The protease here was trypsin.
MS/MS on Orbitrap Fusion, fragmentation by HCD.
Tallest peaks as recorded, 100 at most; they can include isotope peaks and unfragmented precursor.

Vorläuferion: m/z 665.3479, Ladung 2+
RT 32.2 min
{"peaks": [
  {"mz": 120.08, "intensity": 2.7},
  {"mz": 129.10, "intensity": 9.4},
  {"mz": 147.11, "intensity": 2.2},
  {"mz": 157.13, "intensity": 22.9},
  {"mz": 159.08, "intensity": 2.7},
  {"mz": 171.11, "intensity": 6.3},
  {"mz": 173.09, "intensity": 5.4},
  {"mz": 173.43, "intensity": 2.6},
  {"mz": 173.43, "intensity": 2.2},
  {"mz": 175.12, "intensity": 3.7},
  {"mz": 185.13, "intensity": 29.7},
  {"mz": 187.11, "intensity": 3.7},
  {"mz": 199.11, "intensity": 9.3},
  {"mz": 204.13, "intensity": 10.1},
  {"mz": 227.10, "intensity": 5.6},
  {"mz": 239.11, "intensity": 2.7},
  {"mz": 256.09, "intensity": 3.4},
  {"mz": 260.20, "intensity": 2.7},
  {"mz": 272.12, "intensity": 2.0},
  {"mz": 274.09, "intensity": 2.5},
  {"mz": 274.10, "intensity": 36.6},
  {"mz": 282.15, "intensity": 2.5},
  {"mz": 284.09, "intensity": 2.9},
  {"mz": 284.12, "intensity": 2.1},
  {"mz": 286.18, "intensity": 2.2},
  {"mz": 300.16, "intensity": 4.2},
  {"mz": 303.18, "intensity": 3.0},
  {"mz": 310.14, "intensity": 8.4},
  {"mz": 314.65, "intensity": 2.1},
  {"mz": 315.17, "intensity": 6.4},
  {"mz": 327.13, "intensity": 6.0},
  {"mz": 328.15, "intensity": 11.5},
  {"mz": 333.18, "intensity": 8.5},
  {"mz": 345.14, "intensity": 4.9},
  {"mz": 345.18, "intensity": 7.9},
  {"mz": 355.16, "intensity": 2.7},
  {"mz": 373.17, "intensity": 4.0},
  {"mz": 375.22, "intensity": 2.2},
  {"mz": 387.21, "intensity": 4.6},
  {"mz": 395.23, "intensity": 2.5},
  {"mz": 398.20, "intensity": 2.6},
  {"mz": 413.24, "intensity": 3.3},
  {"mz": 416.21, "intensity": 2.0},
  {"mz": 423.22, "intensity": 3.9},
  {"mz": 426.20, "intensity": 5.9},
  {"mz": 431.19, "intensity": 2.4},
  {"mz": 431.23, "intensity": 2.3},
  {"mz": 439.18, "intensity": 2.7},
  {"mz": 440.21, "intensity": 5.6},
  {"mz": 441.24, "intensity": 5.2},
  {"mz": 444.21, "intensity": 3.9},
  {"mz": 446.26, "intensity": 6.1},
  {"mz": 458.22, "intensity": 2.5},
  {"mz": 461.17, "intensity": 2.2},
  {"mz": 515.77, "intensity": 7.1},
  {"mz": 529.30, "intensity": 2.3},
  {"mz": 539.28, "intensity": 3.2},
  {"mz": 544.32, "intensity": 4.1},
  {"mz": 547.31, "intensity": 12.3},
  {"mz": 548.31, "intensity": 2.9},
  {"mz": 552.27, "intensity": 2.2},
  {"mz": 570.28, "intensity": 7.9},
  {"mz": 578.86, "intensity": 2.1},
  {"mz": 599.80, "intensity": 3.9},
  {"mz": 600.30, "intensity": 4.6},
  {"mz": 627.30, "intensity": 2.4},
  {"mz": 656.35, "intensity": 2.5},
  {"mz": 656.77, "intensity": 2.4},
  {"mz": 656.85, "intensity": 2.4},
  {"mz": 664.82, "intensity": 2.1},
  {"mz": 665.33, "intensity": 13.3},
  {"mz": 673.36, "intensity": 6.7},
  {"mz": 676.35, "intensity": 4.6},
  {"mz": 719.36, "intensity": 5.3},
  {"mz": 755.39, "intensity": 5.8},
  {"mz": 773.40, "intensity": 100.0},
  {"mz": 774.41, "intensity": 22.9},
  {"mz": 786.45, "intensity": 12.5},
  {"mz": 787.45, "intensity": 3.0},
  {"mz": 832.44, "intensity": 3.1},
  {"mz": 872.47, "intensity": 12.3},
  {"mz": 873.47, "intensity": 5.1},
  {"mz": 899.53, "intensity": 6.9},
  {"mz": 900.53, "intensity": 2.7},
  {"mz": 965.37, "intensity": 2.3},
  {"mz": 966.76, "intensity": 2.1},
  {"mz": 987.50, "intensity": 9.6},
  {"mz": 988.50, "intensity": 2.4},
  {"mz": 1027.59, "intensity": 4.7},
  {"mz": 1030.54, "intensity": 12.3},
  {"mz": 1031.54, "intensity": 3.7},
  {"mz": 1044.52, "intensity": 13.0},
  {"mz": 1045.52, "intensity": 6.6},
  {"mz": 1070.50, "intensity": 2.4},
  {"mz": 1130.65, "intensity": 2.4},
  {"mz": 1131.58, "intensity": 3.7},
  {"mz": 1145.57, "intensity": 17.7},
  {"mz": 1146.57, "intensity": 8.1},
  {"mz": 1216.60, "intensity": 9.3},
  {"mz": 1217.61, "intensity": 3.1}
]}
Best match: IATGDVPETIEGK 99%
Molecular formula: C57H96N14O22; Calculated mass: 1328.6824 Da; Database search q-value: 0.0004; Observed mass: 1328.681 Da; Stretches of unproven order: none
Marked peaks: 129.10: y1-H2O | 147.11: y1 | 157.13: a2 | 159.08: internal-TG | 173.09: internal-AT | 185.13: b2 | 187.11: y2-NH3 | 199.11: internal-PE-CO | 204.13: y2 | 227.10: internal-PE | 256.09: internal-TGD-H2O | 272.12: internal-GDV | 274.10: internal-TGD | 282.15: internal-IEG-H2O | 286.18: b3 | 300.16: internal-IEG | 310.14: internal-PET-H2O | 315.17: y3-H2O | 328.15: internal-PET | 333.18: y3 | 345.14: internal-ATGD | 373.17: internal-TGDV | 387.21: y7++ | 440.21: b5-H2O | 441.24: internal-PETI | 446.26: y4 | 458.22: b5 | 529.30: y5-H2O | 539.28: b6-H2O | 547.31: y5 | 548.31: y5 13C | 570.28: internal-PETIE | 599.80: y12-H2O++ | 600.30: y12-H2O++ 13C | 627.30: internal-PETIEG | 656.35: prec-H2O++ | 656.85: prec-H2O++ 13C | 676.35: y6 | 755.39: y7-H2O | 773.40: y7 | 774.41: y7 13C | 872.47: y8 | 873.47: y8 13C | 987.50: y9 | 988.50: y9 13C | 1044.52: y10 | 1045.52: y10 13C | 1145.57: y11 | 1146.57: y11 13C | 1216.60: y12 | 1217.61: y12 13C